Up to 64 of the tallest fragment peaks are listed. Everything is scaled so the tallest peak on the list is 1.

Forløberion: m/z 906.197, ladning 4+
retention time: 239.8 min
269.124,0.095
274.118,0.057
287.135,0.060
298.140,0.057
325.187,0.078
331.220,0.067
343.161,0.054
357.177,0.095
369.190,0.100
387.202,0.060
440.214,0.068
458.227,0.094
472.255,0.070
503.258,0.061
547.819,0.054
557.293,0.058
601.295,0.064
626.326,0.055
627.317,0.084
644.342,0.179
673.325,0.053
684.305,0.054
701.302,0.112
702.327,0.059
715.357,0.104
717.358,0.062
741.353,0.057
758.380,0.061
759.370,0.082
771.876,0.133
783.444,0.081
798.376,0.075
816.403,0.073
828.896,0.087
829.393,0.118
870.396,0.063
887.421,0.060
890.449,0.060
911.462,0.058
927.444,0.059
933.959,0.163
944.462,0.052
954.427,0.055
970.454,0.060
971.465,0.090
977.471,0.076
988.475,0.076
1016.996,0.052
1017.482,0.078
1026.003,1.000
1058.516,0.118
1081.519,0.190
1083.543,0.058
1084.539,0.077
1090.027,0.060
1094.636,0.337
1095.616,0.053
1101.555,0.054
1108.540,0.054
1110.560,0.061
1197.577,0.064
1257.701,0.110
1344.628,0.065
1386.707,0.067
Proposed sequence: ATNPFLNETLQDVQPSPINPFSAFFEEQERR
P(correct): 99%
Modifications: none
Molecular formula: C162H241N43O52
Protein: Stonin-2 (STON2, Q8WXE9)
Organism: Homo sapiens
Neutral mass: 3620.759 Da
Residues whose order the peaks leave open: A1-N3, P4-L6, P17-I18, P20-E26, E27-E29
Fragment annotation: 1026.00 -> y17++, 1081.52 -> y18-NH3++, 644.34 -> b6, 933.96 -> y15++, 771.88 -> y12++, 829.39 -> y6-NH3, 269.12 -> b3-H2O, 357.18 -> LNE internal, 971.47 -> b9-NH3, 828.90 -> y13++, 627.32 -> b6-NH3, 1017.48 -> y17-NH3++, 325.19 -> VQP internal, 1084.54 -> b10-NH3, 988.48 -> b9, 977.47 -> y16++, 798.38 -> y20+++, 472.26 -> NPFL internal, 440.21 -> DVQP internal, 331.22 -> y2, 1344.63 -> b12, 601.30 -> PFLNE internal, 870.40 -> b8-NH3, 717.36 -> y5, 758.38 -> b7, 887.42 -> b8, 1090.03 -> y18++, 287.14 -> b3, 970.45 -> b9-H2O, 1083.54 -> b10-H2O, 741.35 -> b7-NH3, 626.33 -> b6-H2O, 343.16 -> QDV internal, 1101.56 -> b10, 1017.00 -> y17-H2O++

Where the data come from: organism=Homo sapiens. Peptides were produced with trypsin as the protease. The experiment used HCD for fragmentation.